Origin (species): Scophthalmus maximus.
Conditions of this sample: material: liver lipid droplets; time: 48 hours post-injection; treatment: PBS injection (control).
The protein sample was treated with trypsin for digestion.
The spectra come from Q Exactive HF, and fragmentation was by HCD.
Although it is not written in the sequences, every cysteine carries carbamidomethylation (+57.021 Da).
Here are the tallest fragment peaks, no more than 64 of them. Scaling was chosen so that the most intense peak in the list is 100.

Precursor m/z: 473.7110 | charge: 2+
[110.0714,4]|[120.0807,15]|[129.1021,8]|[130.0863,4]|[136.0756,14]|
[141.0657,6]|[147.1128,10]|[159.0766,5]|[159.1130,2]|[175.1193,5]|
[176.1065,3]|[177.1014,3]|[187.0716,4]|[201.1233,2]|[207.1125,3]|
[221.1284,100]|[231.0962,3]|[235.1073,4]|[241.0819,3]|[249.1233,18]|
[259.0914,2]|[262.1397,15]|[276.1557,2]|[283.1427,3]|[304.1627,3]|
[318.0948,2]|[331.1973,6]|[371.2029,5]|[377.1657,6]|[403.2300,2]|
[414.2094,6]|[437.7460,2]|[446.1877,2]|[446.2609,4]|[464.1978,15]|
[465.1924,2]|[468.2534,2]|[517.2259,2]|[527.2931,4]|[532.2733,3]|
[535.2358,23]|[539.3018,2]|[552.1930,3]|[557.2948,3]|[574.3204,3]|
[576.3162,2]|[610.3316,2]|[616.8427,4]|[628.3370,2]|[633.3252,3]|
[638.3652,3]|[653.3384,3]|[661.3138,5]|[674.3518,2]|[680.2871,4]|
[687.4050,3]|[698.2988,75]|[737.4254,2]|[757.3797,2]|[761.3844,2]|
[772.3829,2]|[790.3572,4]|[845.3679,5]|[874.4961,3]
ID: TFYASDDK, high
Modifications: none; Elemental formula: C42H59N9O16; Theoretical neutral mass: 945.4080 Da; Precursor mass error: -0.6 ppm; Bonds covered: 7 of 7; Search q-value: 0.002; Cleavage: one end was not made by the enzyme
Fragment ions: 147.11 = y1, 262.14 = y2, 377.17 = y3, 464.20 = y4, 535.24 = y5, 698.30 = y6, 845.37 = y7, 249.12 = b2, 129.10 = y1-H2O, 130.09 = y1-NH3, 446.19 = y4-H2O, 517.23 = y5-H2O, 680.29 = y6-H2O, 221.13 = a2, 141.07 = internal AS-H2O, 159.08 = internal AS, 207.11 = internal YA-CO, 235.11 = internal YA, 318.09 = internal SDD, 120.08 = imm(F), 136.08 = imm(Y)